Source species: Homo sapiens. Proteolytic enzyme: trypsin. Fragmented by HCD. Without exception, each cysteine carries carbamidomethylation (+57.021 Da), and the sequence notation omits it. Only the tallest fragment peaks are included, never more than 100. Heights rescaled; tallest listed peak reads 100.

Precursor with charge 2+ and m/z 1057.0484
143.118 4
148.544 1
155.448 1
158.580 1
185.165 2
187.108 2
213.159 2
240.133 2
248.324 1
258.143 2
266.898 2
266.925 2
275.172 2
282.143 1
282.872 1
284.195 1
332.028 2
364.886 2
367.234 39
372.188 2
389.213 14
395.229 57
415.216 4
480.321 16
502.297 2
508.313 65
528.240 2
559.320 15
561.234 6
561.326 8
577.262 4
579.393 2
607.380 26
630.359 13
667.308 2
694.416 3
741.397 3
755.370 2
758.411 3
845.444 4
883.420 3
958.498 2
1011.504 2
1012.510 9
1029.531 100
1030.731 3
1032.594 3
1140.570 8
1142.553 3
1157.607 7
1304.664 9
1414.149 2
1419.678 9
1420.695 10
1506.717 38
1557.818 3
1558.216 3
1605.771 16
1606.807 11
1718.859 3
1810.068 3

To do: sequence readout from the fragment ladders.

The precursor ion at m/z 1057.0484 carries charge 2+, so its neutral mass is 2112.082 Da.

The y ladder begins at 19.018 (water plus a proton) and is read from the C-terminus:
y2 275.172: +256.154 = possibly K + Q (order not shown)
y3 389.213: +114.041 = N
y4 502.297: +113.084 = L/I
y5 559.320: +57.023 = G
y6 630.359: +71.039 = A
y7 758.411: +128.052 = Q
y8 845.444: +87.033 = S
y10 1029.531: +184.087 = possibly P + S (order not shown)
y11 1157.607: +128.076 = Q
y12 1304.664: +147.057 = F
y13 1419.678: +115.014 = D
y14 1506.717: +87.039 = S
y15 1605.771: +99.054 = V
y16 1718.859: +113.088 = L/I
From the final y ion to the whole peptide (MH+): 394.23 = an unassigned stretch

The b ions, taken from the N-terminus, build up from a proton (1.007):
b(n) 282.143: +281.136 = an unassigned stretch
b(n) 395.229: +113.086 = L/I
b(n) 508.313: +113.084 = L/I
b(n) 607.380: +99.067 = V
b(n) 694.416: +87.036 = S

Reading, N- to C-terminus: (281.136 Da)LLVSDFQ(184.087 Da)SQAGLN(256.154 Da) (unresolved stretches are given as masses). L is written for L/I.

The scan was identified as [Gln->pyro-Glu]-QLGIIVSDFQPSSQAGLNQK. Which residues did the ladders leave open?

[Gln->pyro-Glu]-QLG accounts for the 281.136 gap (calc. 281.138).
PS accounts for the 184.087 gap (calc. 184.085).
QK accounts for the 256.154 gap (calc. 256.154).
The peptide's calculated mass is 2112.085 Da.

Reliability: 99%
Peak identities: 1029.53 = y10, 508.31 = b5, 395.23 = b4, 367.23 = a4, 1506.72 = y14, 607.38 = b6, 1605.77 = y15, 480.32 = a5, 559.32 = y5, 389.21 = y3, 630.36 = y6, 1304.66 = y12, 1012.51 = y10-NH3, 1419.68 = y13, 1140.57 = y11-NH3, 1157.61 = y11, 845.44 = y8, 415.22 = internal IVSD, 1718.86 = y16, 741.40 = y7-NH3, 694.42 = b7, 758.41 = y7, 1011.50 = y10-H2O, 528.24 = internal PSSQAG, 502.30 = y4, 187.11 = internal VS, 258.14 = y2-NH3, 275.17 = y2, 213.16 = internal IV, 185.17 = internal IV-CO, 372.19 = y3-NH3, 282.14 = b3, 284.20 = internal LGI